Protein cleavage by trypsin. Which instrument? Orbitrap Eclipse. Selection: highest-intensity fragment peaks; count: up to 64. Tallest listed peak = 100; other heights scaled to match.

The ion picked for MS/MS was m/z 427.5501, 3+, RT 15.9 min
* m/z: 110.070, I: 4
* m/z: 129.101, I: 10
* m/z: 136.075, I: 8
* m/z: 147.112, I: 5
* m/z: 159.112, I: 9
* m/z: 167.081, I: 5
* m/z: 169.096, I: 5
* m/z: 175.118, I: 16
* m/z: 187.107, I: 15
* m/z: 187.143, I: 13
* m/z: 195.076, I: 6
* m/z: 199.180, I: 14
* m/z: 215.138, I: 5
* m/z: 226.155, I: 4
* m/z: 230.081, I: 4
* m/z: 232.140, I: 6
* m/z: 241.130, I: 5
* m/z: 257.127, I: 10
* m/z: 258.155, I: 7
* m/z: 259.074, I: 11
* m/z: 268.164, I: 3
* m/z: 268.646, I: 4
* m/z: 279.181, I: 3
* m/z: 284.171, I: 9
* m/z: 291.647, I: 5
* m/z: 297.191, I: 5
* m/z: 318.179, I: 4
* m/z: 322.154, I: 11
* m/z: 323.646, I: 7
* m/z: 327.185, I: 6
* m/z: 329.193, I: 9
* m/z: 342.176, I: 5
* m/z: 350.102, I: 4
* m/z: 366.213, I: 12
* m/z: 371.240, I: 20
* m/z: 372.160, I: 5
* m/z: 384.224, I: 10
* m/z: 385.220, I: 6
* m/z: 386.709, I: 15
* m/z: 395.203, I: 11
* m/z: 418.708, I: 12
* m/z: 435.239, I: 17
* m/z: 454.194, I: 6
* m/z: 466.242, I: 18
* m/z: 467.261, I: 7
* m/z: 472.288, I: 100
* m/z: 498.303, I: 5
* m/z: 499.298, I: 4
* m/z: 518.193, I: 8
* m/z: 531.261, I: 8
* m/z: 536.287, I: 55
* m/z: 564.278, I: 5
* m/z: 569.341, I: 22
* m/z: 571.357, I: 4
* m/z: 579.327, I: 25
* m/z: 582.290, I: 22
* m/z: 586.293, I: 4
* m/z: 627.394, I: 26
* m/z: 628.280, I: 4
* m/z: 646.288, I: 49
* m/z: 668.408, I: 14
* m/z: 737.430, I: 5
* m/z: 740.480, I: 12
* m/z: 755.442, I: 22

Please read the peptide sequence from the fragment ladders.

Precursor m/z = 427.5501, charge = 3+, neutral mass = 1279.628 Da.

The y series goes from the C-terminus, and its starting value is water plus a proton (19.018):
y1 175.118: +156.100 = R
y2 322.154: +147.036 = M(+15.99)
y3 435.239: +113.085 = L/I
y4 536.287: +101.048 = T
The last y ion falls 744.35 short of MH+, which corresponds to residues not identified by this step

b fragments, read from the N-terminus, starting with one proton (1.007):
b2 226.155: +225.148 = a gap, perhaps K + P
b3 297.191: +71.036 = A
b4 384.224: +87.033 = S
b5 531.261: +147.037 = M(+15.99)
b6 646.288: +115.027 = D

The complement of y 536.287 lies 99.07 from b 646.288: V

Result: [gap 225.148]ASM[+15.9949]DVTLM[+15.9949]R, incomplete where a mass is shown. Mass does not tell L from I, so L stands for either.

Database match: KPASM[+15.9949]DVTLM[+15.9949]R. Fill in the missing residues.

- KP: calculated 225.148, observed 225.148
Total: 1279.626 Da calculated, 1279.628 Da from the precursor.

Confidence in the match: confident, 99%
Interpreted peaks: 175.118 y1, 226.155 b2, 257.127 b5-H2O^2, 258.155 y2-CH4SO, 268.646 y4^2, 279.181 b3-H2O, 297.191 b3, 318.179 y5^2, 322.154 y2, 323.646 b6^2, 350.102 int(SM[+15.9949]D), 366.213 b4-H2O, 371.240 y3-CH4SO, 384.224 b4, 435.239 y3, 467.261 b5-CH4SO, 472.288 y4-CH4SO, 518.193 int(PASM[+15.9949]D), 531.261 b5, 536.287 y4, 571.357 y5-CH4SO, 582.290 b6-CH4SO, 628.280 b6-H2O, 646.288 b6
Likely interfering peptide: VSVALTHK, charge 2, m/z 427.76; its peaks: 147.112 y1, 187.107 b2, 284.171 y2, 385.220 y3, 498.303 y4, 569.341 y5, 668.408 y6, 755.442 y7